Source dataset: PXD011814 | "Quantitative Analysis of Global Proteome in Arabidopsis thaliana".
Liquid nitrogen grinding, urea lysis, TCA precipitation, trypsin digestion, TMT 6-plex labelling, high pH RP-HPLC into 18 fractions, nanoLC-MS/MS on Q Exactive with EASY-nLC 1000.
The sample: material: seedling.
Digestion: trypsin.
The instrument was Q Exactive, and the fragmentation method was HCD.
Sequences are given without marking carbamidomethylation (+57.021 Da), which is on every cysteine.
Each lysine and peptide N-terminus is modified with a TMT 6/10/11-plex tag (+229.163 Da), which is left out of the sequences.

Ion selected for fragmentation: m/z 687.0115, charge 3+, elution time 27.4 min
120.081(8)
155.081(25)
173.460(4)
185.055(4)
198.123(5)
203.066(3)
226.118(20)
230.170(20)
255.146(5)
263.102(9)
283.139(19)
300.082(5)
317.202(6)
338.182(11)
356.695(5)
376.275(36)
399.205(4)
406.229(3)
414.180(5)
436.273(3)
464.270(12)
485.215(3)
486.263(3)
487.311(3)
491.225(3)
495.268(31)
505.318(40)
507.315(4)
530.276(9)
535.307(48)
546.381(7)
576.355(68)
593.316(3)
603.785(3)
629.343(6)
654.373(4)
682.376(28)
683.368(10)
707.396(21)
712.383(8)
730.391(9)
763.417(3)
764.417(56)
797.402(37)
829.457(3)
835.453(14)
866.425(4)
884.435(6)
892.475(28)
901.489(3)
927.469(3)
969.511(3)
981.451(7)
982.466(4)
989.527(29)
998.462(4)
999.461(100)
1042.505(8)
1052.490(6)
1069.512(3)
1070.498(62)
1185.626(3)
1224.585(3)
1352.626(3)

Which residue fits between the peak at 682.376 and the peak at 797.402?
Observed difference: 115.026. Matching residue: aspartate (D). Residue mass: 115.027.

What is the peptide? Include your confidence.
SFAFDSDAPGAGMAEK
Certainty: confident

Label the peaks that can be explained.
120.08 [Imm-F], 155.08 [internal PG], 185.06 [internal DS-H2O], 203.07 [internal DS], 226.12 [internal APG], 230.17 [cleaved tag], 263.10 [internal FD], 283.14 [internal PGAG], 317.20 [b1], 376.28 [y1], 414.18 [internal PGAGM], 436.27 [a2], 464.27 [b2], 485.22 [internal PGAGMA], 486.26 [y8-H2O^2], 487.31 [y2-H2O], 495.27 [y8^2], 505.32 [y2], 507.32 [a3], 535.31 [b3], 576.36 [y3], 682.38 [b4], 707.40 [y4], 764.42 [y5], 797.40 [b5], 835.45 [y6], 866.43 [b6-H2O], 884.44 [b6], 892.48 [y7], 981.45 [b7-H2O], 989.53 [y8], 999.46 [b7], 1042.51 [a8], 1052.49 [b8-H2O], 1070.50 [b8], 1352.63 [b12]